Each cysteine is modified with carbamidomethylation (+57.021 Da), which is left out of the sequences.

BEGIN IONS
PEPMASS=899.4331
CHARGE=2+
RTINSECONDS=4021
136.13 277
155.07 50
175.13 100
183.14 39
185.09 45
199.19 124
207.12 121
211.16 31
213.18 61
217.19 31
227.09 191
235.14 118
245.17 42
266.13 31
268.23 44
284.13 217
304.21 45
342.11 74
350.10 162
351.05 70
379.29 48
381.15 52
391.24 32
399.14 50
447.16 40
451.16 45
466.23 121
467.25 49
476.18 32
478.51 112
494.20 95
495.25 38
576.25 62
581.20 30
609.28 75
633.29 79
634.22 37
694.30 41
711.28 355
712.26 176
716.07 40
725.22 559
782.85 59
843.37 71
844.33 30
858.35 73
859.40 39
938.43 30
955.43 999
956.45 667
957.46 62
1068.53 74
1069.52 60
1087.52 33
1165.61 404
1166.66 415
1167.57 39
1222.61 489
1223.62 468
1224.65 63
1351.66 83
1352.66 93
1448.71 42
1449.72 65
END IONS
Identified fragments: [(175.13, "y(1)"), (304.21, "y(2)"), (451.16, "y(3)"), (711.28, "y(5)"), (858.35, "y(6)"), (955.43, "y(7)"), (478.51, "y(7)++"), (1068.53, "y(8)"), (1165.61, "y(9)"), (1222.61, "y(10)"), (1351.66, "y(11)"), (1448.71, "y(12)"), (725.22, "y(12)++"), (235.14, "b(2)"), (350.10, "b(3)"), (447.16, "b(4)"), (576.25, "b(5)"), (633.29, "b(6)"), (843.37, "b(8)"), (1087.52, "b(10)"), (694.30, "y(5)-NH3"), (938.43, "y(7)-NH3"), (217.19, "b(2)-H2O"), (207.12, "a(2)"), (634.22, "b(6) isotope"), (844.33, "b(8) isotope"), (859.40, "y(6) isotope"), (956.45, "y(7) isotope"), (1223.62, "y(10) isotope")]
Peptide matches:
* YADPEGPLPFPYFER (99%)
Modified residues: none
Chemical formula: C87H116N18O24
Calculated mass: 1796.8410 Da
Share of listed intensity explained: 64%
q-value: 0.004
Neutral mass: 1796.852 Da
Stretches of unproven order: Y1-A2, P11-Y12

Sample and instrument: Organism: Sus scrofa domesticus. Sample conditions: strain: Duroc; material: seminal plasma extracellular vesicles; method: nano-LC C18, Orbitrap Fusion Lumos, positive mode, data-dependent acquisition. Proteins were cut into peptides with trypsin. The fragmentation method was HCD. Fragments were measured at unit resolution, so match them within 0.5 m/z.